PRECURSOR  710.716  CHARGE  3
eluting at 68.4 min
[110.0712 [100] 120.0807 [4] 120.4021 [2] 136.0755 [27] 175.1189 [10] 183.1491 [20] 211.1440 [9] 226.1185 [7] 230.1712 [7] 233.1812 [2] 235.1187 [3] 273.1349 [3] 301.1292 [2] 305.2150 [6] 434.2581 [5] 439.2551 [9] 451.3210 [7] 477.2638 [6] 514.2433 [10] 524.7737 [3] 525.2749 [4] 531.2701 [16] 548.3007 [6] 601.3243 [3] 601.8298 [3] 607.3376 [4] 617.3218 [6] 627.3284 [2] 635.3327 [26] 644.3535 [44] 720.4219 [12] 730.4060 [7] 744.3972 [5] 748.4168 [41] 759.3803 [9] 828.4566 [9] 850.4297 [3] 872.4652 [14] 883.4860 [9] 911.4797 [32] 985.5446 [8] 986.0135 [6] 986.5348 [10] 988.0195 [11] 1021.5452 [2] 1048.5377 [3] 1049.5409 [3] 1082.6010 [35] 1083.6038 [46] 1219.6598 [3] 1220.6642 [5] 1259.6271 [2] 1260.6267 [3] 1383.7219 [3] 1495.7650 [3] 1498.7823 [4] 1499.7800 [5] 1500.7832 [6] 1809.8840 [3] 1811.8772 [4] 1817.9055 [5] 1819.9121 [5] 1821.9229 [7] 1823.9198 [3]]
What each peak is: 110.0712 [imm(H)] | 136.0755 [imm(Y)] | 175.1189 [y1] | 183.1491 [int PI-CO] | 211.1440 [int PI] | 226.1185 [int PQ] | 235.1187 [int HP] | 273.1349 [int YH-CO] | 301.1292 [int YH] | 305.2150 [cleaved tag] | 434.2581 [b1] | 439.2551 [int PILD] | 514.2433 [y4-NH3] | 524.7737 [b6 2+] | 525.2749 [b6 2+ 13C] | 531.2701 [y4] | 548.3007 [b2] | 601.3243 [y10-H2O 2+] | 601.8298 [y10-H2O 2+ 13C] | 607.3376 [a3] | 617.3218 [b3-H2O] | 627.3284 [y5-NH3] | 635.3327 [b3] | 644.3535 [y5] | 720.4219 [a4] | 730.4060 [b4-H2O] | 748.4168 [b4] | 759.3803 [y6] | 872.4652 [y7] | 883.4860 [a5] | 911.4797 [b5] | 985.5446 [y8] | 1048.5377 [b6] | 1049.5409 [b6 13C] | 1082.6010 [y9] | 1083.6038 [y9 13C] | 1219.6598 [y10] | 1220.6642 [y10 13C]
Candidate: [+304.2071]-ENSLYHPILDIPQMR, 99%
PTMs: a TMTpro tag on the N-terminus | Share of listed intensity explained: 81% | Bond coverage: 12 of 14 | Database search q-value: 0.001 | Protein match: Ral GTPase-activating protein subunit alpha-1 (RALGAPA1, Q6GYQ0) | Organism: Homo sapiens | Measured neutral mass: 2129.126 Da | Residues whose order the peaks leave open: P12-M14

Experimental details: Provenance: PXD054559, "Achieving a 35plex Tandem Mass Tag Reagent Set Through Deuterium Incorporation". This one is from Homo sapiens. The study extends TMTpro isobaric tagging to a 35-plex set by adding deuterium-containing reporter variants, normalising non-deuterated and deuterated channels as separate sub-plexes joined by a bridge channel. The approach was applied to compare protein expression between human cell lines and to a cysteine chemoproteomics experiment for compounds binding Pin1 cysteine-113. Conditions of this sample: material: cells. The proteins were cleaved with trypsin. Ion dissociation was performed by HCD.